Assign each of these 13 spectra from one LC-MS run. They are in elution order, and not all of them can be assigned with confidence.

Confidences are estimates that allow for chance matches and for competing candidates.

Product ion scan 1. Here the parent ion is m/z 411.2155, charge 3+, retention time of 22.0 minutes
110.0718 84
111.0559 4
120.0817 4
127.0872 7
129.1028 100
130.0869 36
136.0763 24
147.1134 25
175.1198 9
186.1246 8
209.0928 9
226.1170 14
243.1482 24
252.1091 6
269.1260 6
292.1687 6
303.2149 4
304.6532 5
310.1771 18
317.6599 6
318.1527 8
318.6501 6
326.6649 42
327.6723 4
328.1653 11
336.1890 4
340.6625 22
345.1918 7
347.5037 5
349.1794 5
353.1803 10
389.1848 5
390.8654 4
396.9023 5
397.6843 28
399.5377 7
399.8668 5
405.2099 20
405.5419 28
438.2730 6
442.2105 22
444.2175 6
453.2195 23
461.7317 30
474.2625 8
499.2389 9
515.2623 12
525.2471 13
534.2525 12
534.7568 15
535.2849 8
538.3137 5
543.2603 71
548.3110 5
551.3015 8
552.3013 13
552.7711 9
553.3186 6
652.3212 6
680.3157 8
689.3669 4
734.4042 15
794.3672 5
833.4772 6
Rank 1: [Delta:H(2)C(2)]-PFGNTHNKYK
Confidence: 90%
Modifications: an acetaldehyde adduct on the N-terminus
Peaks accounted for:
147.1134  y1 +K
310.1771  y2 +Y
438.2730  y3 +K
345.1918  y5(2+) +HN
328.1653  b3 +[Delta:H(2)C(2)]-PFG
442.2105  b4 +N
543.2603  b5 +T
680.3157  b6 +H
340.6625  b6(2+)
794.3672  b7 +N
397.6843  b7(2+)
461.7317  b8(2+) +K
129.1028  y1-18
130.0869  y1-17
292.1687  y2-18
535.2849  y4-17
525.2471  b5-18
453.2195  b8-17(2+)
243.1482  a2
515.2623  a5
652.3212  a6
405.2099  prec-18(3+)
405.5419  prec-17(3+)
252.1091  int HN
110.0718  imm(H)
120.0817  imm(F)
136.0763  imm(Y)

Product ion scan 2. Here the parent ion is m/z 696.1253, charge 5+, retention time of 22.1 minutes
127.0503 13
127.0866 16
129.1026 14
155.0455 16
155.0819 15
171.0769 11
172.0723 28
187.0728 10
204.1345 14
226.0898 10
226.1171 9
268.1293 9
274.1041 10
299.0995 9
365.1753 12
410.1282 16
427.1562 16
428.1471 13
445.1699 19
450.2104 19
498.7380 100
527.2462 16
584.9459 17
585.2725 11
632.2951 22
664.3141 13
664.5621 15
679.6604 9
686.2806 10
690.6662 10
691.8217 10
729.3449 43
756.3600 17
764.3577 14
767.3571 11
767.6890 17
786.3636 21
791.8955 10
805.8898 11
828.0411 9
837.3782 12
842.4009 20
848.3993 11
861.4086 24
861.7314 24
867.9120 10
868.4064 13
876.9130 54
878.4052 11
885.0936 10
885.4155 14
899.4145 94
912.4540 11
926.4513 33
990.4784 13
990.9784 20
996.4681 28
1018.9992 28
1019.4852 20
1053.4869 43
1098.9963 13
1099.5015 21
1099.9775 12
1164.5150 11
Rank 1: GNSGEP[Oxidation]GAP[Oxidation]GNKGDTGAKGETGPAGVQGPP[Oxidation]GPP[Oxidation]GEEGK
Confidence: 35%
Peaks accounted for:
204.1345  y2 +GK
632.2951  y6
729.3449  y7 +P
365.1753  y7(2+)
786.3636  y8 +G
899.4145  y9 +P[Oxidation]
450.2104  y9(2+)
996.4681  y10 +P
498.7380  y10(2+)
1053.4869  y11 +G
527.2462  y11(2+)
172.0723  b2 +GN
445.1699  b5 +SGE
686.2806  b8 +P[Oxidation]GA
1098.9963  b25(2+)
129.1026  y1-18
1164.5150  y12-17
155.0455  b2-17
299.0995  b4-17
427.1562  b5-18
428.1471  b5-17
127.0866  int GP-28
155.0819  int GP
171.0769  int P[Oxidation]G
187.0728  int GE
268.1293  int GPP[Oxidation]
274.1041  int SGE
1099.5015  b25(2+) 13C

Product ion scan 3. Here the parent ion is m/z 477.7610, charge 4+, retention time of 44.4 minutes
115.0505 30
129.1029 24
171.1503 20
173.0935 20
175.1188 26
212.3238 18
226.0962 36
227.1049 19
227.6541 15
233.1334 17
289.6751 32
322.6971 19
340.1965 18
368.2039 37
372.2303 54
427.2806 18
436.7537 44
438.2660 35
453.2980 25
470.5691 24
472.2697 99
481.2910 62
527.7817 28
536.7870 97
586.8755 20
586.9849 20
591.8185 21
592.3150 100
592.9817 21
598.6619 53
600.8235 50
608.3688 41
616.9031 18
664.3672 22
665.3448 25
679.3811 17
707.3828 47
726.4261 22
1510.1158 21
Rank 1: GGPRLPEQEAEVAELRR as its M+1 isotope
Confidence: 99%
Modifications: none
Peaks accounted for:
175.1188  y1 +R
322.6971  y5(2+)
372.2303  y6(2+) +V
436.7537  y7(2+) +E
472.2697  y8(2+) +A
536.7870  y9(2+) +E
600.8235  y10(2+) +Q
665.3448  y11(2+) +E
115.0505  b2 +GG
368.2039  b4 +PR
481.2910  b5 +L
289.6751  b6(2+) +P
707.3828  b7 +E
427.2806  y3-17
726.4261  y6-17
527.7817  y9-18(2+)
591.8185  y10-18(2+)
592.3150  y10-17(2+)
453.2980  a5
227.1049  int PE

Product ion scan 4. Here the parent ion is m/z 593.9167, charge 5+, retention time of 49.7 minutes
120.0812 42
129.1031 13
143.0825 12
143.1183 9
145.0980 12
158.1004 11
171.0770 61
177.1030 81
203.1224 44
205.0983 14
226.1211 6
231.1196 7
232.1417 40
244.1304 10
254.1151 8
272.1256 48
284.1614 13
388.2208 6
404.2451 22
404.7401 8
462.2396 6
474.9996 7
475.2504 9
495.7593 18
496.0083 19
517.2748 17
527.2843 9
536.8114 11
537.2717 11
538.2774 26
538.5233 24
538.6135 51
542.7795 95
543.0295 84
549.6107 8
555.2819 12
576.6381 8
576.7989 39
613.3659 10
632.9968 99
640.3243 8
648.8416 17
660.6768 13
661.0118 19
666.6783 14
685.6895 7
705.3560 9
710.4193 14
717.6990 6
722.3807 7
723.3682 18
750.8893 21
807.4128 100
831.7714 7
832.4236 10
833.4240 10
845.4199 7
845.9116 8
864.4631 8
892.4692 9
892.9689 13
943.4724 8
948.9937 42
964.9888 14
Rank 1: MVSGVTVGRYGSDK[Carbamyl]LHYPPAPPPKPGSK
Confidence: 35%
Peaks accounted for:
388.2208  y4
613.3659  y6 +PK
710.4193  y7 +P
404.2451  y8(2+) +P
536.8114  y11(2+) +PPA
864.4631  y24(3+)
231.1196  b2 +MV
892.4692  b25(3+)
129.1031  y1-18
203.1224  a2

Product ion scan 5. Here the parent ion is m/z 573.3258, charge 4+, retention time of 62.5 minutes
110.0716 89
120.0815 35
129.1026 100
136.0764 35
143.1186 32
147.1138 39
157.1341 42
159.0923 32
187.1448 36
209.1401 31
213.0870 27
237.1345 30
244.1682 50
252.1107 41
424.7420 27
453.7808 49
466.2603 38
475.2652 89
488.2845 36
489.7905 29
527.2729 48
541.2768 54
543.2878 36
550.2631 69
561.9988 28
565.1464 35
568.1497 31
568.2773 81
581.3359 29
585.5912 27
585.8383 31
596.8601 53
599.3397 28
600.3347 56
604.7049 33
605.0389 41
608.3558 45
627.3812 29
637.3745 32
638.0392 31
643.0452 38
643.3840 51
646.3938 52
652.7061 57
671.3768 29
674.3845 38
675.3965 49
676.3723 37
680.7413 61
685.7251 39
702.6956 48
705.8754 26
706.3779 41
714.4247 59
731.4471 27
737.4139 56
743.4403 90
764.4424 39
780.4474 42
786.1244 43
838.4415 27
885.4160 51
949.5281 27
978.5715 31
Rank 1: HTVETPYGIVTITIHGTPKPK as its M+1 isotope
Confidence: 98%
Modifications: none
Peaks accounted for:
147.1138  y1 +K
244.1682  y2 +P
627.3812  y6
764.4424  y7 +H
978.5715  y9 +TI
489.7905  y9(2+)
596.8601  y11(2+) +TI
646.3938  y12(2+) +V
731.4471  y14(2+) +GI
608.3558  y17(3+) +TPY
568.2773  b5
885.4160  b8 +PYG
129.1026  y1-18
550.2631  b5-18
110.0716  imm(H)
136.0764  imm(Y)

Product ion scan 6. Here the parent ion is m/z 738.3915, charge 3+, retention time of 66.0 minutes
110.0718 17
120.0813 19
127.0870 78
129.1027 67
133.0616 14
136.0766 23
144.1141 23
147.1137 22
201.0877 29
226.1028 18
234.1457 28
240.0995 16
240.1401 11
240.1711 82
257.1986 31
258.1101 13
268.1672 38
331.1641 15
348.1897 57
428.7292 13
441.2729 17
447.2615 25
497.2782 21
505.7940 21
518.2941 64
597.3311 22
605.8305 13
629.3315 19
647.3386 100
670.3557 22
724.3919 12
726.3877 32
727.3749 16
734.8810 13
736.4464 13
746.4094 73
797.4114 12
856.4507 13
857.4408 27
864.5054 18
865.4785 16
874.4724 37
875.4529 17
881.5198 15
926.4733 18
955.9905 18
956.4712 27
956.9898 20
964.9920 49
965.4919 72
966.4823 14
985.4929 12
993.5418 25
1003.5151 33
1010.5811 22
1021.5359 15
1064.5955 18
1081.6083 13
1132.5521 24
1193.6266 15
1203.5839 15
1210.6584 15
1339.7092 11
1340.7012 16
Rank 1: K[Carbamyl]LAQRLQEAEEQVEAVNSK
Confidence: 65%
Other contenders: [Carbamyl]-KLAQRLQEAEEQVEAVNSK, 25%
The peaks do not settle the modification site.
Peaks accounted for, taking the likeliest candidate:
147.1137  y1 +K
234.1457  y2 +S
348.1897  y3 +N
447.2615  y4 +V
518.2941  y5 +A
647.3386  y6 +E
746.4094  y7 +V
874.4724  y8 +Q
1003.5151  y9 +E
1132.5521  y10 +E
1203.5839  y11 +A
964.9920  y17(2+)
1021.5359  y18(2+) +L
441.2729  b7(2+)
1010.5811  b8 +E
505.7940  b8(2+)
1081.6083  b9 +A
1210.6584  b10 +E
605.8305  b10(2+)
1339.7092  b11 +E
670.3557  b11(2+)
129.1027  y1-18
331.1641  y3-17
629.3315  y6-18
856.4507  y8-18
857.4408  y8-17
428.7292  y8-18(2+)
985.4929  y9-18
955.9905  y17-18(2+)
956.4712  y17-17(2+)
268.1672  b2-17
736.4464  b6-17
864.5054  b7-17
993.5418  b8-17
497.2782  b8-17(2+)
1064.5955  b9-17
1193.6266  b10-17
875.4529  b15-17(2+)
144.1141  a1
257.1986  a2
201.0877  int EA
240.0995  int QE-18
258.1101  int QE
965.4919  y17(2+) 13C
1340.7012  b11 13C

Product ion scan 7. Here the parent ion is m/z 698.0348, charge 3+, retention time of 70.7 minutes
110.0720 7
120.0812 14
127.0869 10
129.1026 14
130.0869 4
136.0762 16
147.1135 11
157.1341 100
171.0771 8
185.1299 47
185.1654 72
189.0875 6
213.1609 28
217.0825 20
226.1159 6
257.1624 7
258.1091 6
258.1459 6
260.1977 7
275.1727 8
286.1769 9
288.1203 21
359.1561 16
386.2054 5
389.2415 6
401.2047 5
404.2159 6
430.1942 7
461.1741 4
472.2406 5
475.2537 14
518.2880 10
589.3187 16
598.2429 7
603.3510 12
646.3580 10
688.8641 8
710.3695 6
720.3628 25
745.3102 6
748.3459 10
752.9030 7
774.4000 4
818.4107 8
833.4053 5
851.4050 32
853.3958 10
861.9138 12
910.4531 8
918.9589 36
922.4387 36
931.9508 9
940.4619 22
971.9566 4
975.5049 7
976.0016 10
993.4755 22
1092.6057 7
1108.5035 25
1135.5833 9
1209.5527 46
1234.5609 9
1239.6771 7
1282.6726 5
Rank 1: unassigned

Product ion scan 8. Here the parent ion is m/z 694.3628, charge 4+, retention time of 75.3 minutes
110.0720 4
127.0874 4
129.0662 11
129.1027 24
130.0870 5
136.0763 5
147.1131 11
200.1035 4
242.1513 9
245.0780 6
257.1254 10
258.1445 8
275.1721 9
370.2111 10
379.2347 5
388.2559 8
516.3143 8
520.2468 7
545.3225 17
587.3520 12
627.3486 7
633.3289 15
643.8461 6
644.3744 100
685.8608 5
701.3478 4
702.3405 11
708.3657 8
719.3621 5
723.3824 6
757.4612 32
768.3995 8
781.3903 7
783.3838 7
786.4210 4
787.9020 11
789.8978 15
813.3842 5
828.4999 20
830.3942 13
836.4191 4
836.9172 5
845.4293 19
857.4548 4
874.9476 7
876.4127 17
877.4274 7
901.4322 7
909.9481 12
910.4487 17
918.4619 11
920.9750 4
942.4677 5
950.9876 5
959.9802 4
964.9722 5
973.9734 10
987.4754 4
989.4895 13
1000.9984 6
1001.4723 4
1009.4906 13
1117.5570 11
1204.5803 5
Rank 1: KDFEIS[Formyl]QLQSKIEDEQALGAQLQK
Confidence: 85%
Modifications: formylation on S6
Peaks accounted for:
147.1131  y1 +K
275.1721  y2 +Q
388.2559  y3 +L
516.3143  y4 +Q
587.3520  y5 +A
644.3744  y6 +G
757.4612  y7 +L
379.2347  y7(2+)
828.4999  y8 +A
520.2468  b4
633.3289  b5 +I
876.4127  b7 +S[Formyl]Q
989.4895  b8 +L
1117.5570  b9 +Q
1204.5803  b10 +S
723.3824  b12(2+) +KI
787.9020  b13(2+) +E
845.4293  b14(2+) +D
909.9481  b15(2+) +E
973.9734  b16(2+) +Q
1009.4906  b17(2+) +A
129.1027  y1-18
130.0870  y1-17
258.1445  y2-17
627.3486  y6-17
836.4191  b14-18(2+)
836.9172  b14-17(2+)
901.4322  b15-17(2+)
964.9722  b16-18(2+)
129.0662  int GA
200.1035  int QA
242.1513  int QL
245.0780  int ED
257.1254  int GAQ
370.2111  int QLQ
910.4487  b15(2+) 13C

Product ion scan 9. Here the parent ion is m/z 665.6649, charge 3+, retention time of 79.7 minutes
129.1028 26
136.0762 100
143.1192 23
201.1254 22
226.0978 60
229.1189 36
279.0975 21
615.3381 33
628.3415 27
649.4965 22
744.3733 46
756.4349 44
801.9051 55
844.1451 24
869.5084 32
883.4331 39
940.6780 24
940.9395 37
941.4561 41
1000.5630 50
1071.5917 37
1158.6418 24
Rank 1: LDYDEEASAMLKEVQPR as its M+1 isotope
Confidence: 90%
Modifications: none
Peaks accounted for:
628.3415  y5
756.4349  y6 +K
869.5084  y7 +L
1000.5630  y8 +M
1071.5917  y9 +A
1158.6418  y10 +S
615.3381  y11(2+) +A
744.3733  y13(2+) +EE
801.9051  y14(2+) +D
883.4331  y15(2+) +Y
940.9395  y16(2+) +D
229.1189  b2 +LD
201.1254  a2
279.0975  int DY
136.0762  imm(Y)

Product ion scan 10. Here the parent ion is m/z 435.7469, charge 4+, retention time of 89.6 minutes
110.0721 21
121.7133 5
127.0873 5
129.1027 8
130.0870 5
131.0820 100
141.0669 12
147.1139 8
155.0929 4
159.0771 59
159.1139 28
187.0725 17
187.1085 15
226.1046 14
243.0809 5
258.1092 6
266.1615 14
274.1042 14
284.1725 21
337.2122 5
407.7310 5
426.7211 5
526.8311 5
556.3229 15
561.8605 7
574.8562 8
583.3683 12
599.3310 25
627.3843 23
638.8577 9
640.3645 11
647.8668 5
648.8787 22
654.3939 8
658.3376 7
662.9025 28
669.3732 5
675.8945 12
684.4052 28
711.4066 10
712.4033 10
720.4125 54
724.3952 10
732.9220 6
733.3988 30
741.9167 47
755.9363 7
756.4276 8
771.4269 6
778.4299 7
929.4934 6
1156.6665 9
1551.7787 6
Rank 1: VSADAMLRALLGSK[Carbamyl]HK
Confidence: 70%
Peaks accounted for:
147.1139  y1 +K
284.1725  y2 +H
599.3310  y5 +GSK[Carbamyl]
712.4033  y6 +L
583.3683  y10(2+)
648.8787  y11(2+) +M
684.4052  y12(2+) +A
741.9167  y13(2+) +D
187.1085  b2 +VS
129.1027  y1-18
130.0870  y1-17
266.1615  y2-18
574.8562  y10-17(2+)
640.3645  y11-17(2+)
675.8945  y12-17(2+)
732.9220  y13-18(2+)
733.3988  y13-17(2+)
159.1139  a2
258.1092  int ADA
274.1042  int SAD
110.0721  imm(H)

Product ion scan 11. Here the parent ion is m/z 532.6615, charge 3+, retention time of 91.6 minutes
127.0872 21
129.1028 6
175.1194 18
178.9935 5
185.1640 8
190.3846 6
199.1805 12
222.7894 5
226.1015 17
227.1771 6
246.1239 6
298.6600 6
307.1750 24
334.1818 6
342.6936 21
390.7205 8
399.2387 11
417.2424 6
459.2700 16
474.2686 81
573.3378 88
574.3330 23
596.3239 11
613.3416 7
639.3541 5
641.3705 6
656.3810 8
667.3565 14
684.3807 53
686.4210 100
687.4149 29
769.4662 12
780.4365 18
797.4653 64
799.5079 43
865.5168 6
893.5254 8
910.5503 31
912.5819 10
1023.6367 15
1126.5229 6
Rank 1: REGVK[Carbamyl]ALILVGLER
Confidence: 80%
Other contenders: [Carbamyl]-REGVKALILVGLER, 5%
The peaks do not settle the modification site.
Peaks accounted for, taking the likeliest candidate:
175.1194  y1 +R
417.2424  y3 +LE
474.2686  y4 +G
573.3378  y5 +V
686.4210  y6 +L
799.5079  y7 +I
912.5819  y8 +L
613.3416  b5
307.1750  b5(2+)
684.3807  b6 +A
342.6936  b6(2+)
797.4653  b7 +L
399.2387  b7(2+)
910.5503  b8 +I
1023.6367  b9 +L
298.6600  b5-17(2+)
667.3565  b6-17
334.1818  b6-17(2+)
780.4365  b7-17
390.7205  b7-17(2+)
893.5254  b8-17
656.3810  a6
769.4662  a7
199.1805  int LI-28
227.1771  int LI

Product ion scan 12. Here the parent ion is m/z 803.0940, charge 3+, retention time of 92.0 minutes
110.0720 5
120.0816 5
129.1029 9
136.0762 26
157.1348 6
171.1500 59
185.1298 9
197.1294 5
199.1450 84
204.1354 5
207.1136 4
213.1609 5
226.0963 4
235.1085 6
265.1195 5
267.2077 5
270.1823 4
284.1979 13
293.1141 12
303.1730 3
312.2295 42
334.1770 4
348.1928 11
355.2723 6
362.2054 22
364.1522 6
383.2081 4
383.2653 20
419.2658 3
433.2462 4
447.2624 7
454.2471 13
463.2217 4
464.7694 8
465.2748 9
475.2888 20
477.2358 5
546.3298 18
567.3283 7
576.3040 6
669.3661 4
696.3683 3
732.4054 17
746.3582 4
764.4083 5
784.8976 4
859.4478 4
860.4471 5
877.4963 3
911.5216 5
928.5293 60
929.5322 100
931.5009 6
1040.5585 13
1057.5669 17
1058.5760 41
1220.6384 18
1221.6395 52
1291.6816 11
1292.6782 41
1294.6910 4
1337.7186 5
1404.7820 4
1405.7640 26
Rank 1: IPAETEVVCGAPSIYLDFARQK
Confidence: 50%
Peaks accounted for:
764.4083  y6
877.4963  y7 +L
1040.5585  y8 +Y
1337.7186  y11 +PSI
669.3661  y11(2+)
784.8976  y14(2+) +CGA
129.1029  y1-18
696.3683  y12-17(2+)
120.0816  imm(F)
136.0762  imm(Y)

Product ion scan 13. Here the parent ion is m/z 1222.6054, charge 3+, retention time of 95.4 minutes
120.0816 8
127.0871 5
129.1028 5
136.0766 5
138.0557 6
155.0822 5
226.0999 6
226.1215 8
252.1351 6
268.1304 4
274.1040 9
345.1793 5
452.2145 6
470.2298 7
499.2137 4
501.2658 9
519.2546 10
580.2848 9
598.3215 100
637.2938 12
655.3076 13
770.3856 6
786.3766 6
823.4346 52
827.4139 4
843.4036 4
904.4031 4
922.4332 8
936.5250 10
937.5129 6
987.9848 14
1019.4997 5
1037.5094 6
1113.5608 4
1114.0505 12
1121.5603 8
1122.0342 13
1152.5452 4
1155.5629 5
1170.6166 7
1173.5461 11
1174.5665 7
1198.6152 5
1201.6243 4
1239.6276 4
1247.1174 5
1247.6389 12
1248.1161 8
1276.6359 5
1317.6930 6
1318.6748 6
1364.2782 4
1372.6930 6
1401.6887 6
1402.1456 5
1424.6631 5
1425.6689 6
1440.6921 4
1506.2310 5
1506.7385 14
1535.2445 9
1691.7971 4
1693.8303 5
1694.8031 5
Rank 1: TGDVGPAGPP[Oxidation]GPPGPP[Oxidation]GPPGPPSGGFDFSFLPQPPQEK
Confidence: 20%
Other contenders: TGDVGPAGPP[Oxidation]GPPGPPGPP[Oxidation]GPPSGGFDFSFLPQPPQEK, 10%
The peaks do not settle the modification site.
Peaks accounted for, taking the likeliest candidate:
501.2658  y4
598.3215  y5 +P
823.4346  y7 +PQ
936.5250  y8 +L
1170.6166  y10 +SF
1317.6930  y11 +F
1693.8303  y15
987.9848  y18(2+) +PPS
1113.5608  y21(2+) +PPG
1247.1174  y24(2+) +PP[Oxidation]G
1372.6930  y27(2+) +PPG
1506.2310  y30(2+) +PP[Oxidation]G
274.1040  b3 +TGD
655.3076  b8
922.4332  b11 +PP[Oxidation]G
1173.5461  b14 +PPG
1440.6921  b17 +PP[Oxidation]G
1691.7971  b20 +PPG
129.1028  y1-18
637.2938  b8-18
904.4031  b11-18
1155.5629  b14-18
127.0871  int GP-28
155.0822  int GP
226.1215  int PQ
252.1351  int GPP
268.1304  int GPP[Oxidation]
452.2145  int PPQE
519.2546  int PP[Oxidation]GPPG
120.0816  imm(F)
1506.7385  y30(2+) 13C

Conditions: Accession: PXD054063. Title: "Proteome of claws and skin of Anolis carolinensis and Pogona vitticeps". The study's record names Anolis carolinensis and Pogona vitticeps. Sample details: material: back skin. The digestion used trypsin. The measurements used Orbitrap Exploris 480 as the mass spectrometer and HCD for fragmentation.